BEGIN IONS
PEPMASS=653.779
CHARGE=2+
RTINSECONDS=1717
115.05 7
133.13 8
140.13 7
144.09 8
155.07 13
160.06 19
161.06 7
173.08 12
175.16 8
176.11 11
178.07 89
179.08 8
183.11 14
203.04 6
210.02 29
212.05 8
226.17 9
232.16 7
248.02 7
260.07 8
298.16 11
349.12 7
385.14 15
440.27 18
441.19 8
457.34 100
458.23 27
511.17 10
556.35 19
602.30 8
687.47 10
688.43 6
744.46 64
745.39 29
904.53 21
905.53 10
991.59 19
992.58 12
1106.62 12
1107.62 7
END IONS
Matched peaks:
- a(2), 173.08
- y(1), 175.16
- b(2)-H2O, 183.11
- y(2), 232.16
- b(3)-H2O, 298.16
- b(4)-H2O, 385.14
- y(4)-NH3, 440.27
- y(4), 457.34
- y(4) iso1, 458.23
- y(5), 556.35
- b(6)-H2O, 602.30
- y(6), 687.47
- y(7), 744.46
- y(7) iso1, 745.39
- y(8), 904.53
- y(8) iso1, 905.53
- y(9), 991.59
- y(9) iso1, 992.58
- y(10), 1106.62
- y(10) iso1, 1107.62
Peptide candidates:
1) AEDSC(cam)GMVPQGR	98%
PTMs: carbamidomethylation on C5
Explained intensity: 61%
Cleavages seen: 9 of 11
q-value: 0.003
Specificity: one end was not made by the enzyme
Residues whose order the peaks leave open: A1-E2, P9-Q10

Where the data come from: The digesting enzyme was trypsin. Tandem mass spectra were obtained by HCD. Fragment tolerance: 0.5 m/z.